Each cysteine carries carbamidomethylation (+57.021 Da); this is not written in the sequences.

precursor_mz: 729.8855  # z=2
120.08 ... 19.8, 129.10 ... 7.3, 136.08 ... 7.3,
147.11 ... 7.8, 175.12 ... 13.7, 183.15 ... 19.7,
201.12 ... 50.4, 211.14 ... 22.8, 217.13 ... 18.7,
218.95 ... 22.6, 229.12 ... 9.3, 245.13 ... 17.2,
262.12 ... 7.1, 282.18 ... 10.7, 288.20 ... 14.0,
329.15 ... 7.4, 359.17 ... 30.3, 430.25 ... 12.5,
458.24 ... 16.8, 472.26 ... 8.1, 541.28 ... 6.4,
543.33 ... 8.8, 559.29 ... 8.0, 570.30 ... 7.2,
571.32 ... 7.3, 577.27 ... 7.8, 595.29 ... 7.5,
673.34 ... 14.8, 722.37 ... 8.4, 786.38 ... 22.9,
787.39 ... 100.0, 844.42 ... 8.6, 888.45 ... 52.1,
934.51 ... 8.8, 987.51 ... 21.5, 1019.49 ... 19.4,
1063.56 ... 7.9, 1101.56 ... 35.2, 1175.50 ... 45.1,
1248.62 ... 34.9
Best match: IPFNVTPGSEQ[Deamidated]IR
Probability: 0.95
Alternatives: none in contention
Intensity explained: 68%
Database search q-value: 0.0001
Protein match: Aconitate hydratase, mitochondrial (mAcon1, Q9VIE8)
Location: 420-432
Protein's organism: Drosophila melanogaster
Observed mass: 1457.756 Da
Peak labels:
120.08 ... 19.8 "imm F", 129.10 ... 7.3 "n/a", 136.08 ... 7.3 "n/a",
147.11 ... 7.8 "n/a", 175.12 ... 13.7 "y1", 183.15 ... 19.7 "a2",
201.12 ... 50.4 "int(VT)", 211.14 ... 22.8 "b2", 217.13 ... 18.7 "int(PF-28)",
218.95 ... 22.6 "n/a", 229.12 ... 9.3 "n/a", 245.13 ... 17.2 "int(PF)",
262.12 ... 7.1 "int(FN)", 282.18 ... 10.7 "n/a", 288.20 ... 14.0 "y2",
329.15 ... 7.4 "n/a", 359.17 ... 30.3 "int(PFN)", 430.25 ... 12.5 "n/a",
458.24 ... 16.8 "int(PFNV)", 472.26 ... 8.1 "b4", 541.28 ... 6.4 "n/a",
543.33 ... 8.8 "a5", 559.29 ... 8.0 "n/a", 570.30 ... 7.2 "n/a",
571.32 ... 7.3 "b5", 577.27 ... 7.8 "n/a", 595.29 ... 7.5 "n/a",
673.34 ... 14.8 "y12^2", 722.37 ... 8.4 "n/a", 786.38 ... 22.9 "n/a",
787.39 ... 100.0 "y7", 844.42 ... 8.6 "n/a", 888.45 ... 52.1 "y8",
934.51 ... 8.8 "n/a", 987.51 ... 21.5 "y9", 1019.49 ... 19.4 "n/a",
1063.56 ... 7.9 "n/a", 1101.56 ... 35.2 "y10", 1175.50 ... 45.1 "n/a",
1248.62 ... 34.9 "y11"

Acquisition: The sample originates from Drosophila melanogaster. Experimental condition: material: flight muscle. The peptides come from proteins digested with trypsin. Instrument: Q Exactive HF (fragmentation by HCD).